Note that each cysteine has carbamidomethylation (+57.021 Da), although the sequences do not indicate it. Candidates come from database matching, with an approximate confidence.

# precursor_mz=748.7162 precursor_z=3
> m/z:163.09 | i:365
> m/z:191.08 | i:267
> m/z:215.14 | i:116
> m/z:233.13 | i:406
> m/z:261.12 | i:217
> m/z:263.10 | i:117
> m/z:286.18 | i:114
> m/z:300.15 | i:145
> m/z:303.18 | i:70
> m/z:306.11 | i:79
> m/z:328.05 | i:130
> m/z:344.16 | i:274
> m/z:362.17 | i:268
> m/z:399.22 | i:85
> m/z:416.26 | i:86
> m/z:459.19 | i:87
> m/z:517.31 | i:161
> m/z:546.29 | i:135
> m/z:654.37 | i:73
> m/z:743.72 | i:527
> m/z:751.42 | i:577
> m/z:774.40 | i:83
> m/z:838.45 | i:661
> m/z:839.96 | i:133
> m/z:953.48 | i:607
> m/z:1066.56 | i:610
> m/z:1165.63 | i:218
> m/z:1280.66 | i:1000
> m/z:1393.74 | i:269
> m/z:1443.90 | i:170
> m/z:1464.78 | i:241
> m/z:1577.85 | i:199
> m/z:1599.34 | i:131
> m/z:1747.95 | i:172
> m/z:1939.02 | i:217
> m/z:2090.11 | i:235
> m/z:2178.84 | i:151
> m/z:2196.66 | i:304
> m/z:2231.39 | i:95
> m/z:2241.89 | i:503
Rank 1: [Carbamyl]-FDPYTLAIDVLDSPHTIQR 0.85
PTMs: carbamylation on the N-terminus
Mass error: +2.0 ppm
Share of listed intensity explained: 74%
Cleavages seen: 16 of 18
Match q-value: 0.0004
Source protein: Tyrosine 3-monooxygenase (Th, P04177)
Annotated peaks: y11 at 1280.66, y7 at 838.45, y9 at 1066.56, y8 at 953.48, y6 at 751.42, internal-PY-CO at 233.13, a1 at 163.09, internal-PYT-H2O at 344.16, y12 at 1393.74, internal-PYT at 362.17, b1 at 191.08, y13 at 1464.78, y10 at 1165.63, y17 at 1939.02, internal-PY at 261.12, y14 at 1577.85, y4 at 517.31, internal-AID at 300.15, internal-PYTLA at 546.29, y15^2 at 839.96, internal-TL at 215.14, internal-TLA at 286.18, y3 at 416.26, internal-AIDV at 399.22, b2 at 306.11, y5 at 654.37, y2 at 303.18

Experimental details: In terms of species, the sample is from Rattus norvegicus. Digestion was done with trypsin. Data acquired on Q Exactive.